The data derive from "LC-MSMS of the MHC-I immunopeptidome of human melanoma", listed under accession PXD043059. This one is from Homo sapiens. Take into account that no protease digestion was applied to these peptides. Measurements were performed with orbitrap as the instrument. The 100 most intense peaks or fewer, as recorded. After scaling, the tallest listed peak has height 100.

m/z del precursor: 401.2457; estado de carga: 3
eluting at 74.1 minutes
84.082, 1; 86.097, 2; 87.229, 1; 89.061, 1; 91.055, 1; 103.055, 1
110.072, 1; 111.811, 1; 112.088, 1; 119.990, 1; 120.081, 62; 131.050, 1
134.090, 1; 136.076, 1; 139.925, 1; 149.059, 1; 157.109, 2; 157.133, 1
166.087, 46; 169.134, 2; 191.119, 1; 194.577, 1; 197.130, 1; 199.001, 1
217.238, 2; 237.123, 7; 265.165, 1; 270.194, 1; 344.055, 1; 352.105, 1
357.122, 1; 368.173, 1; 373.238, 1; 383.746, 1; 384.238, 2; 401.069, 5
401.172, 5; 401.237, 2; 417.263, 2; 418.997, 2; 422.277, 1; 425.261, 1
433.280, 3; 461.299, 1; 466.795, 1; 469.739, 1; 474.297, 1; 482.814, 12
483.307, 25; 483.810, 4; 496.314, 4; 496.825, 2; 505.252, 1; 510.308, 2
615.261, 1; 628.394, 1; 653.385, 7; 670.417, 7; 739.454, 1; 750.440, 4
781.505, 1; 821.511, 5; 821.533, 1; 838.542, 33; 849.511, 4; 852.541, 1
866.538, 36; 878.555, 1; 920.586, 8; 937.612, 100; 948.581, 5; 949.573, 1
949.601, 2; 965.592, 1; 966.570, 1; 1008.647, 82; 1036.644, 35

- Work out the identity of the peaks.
  86.10 (imm L/I), 112.09 (imm R-17), 120.08 (imm F), 166.09 (y1), 169.13 (int. PV-28), 197.13 (int. PV), 237.12 (y2), 270.19 (b2), 384.24 (b6^2), 417.26 (b3), 425.26 (b7-17^2), 474.30 (b8-18^2), 483.31 (b8^2), 483.81 (b8^2 M+1), 510.31 (b9-17^2), 653.39 (b5-17), 670.42 (b5), 750.44 (b6-17), 838.54 (a7), 849.51 (b7-17), 866.54 (b7), 948.58 (b8-17), 1008.65 (a9), 1036.64 (b9)

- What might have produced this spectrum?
  #1 RLFPRPVVAF, probability 99%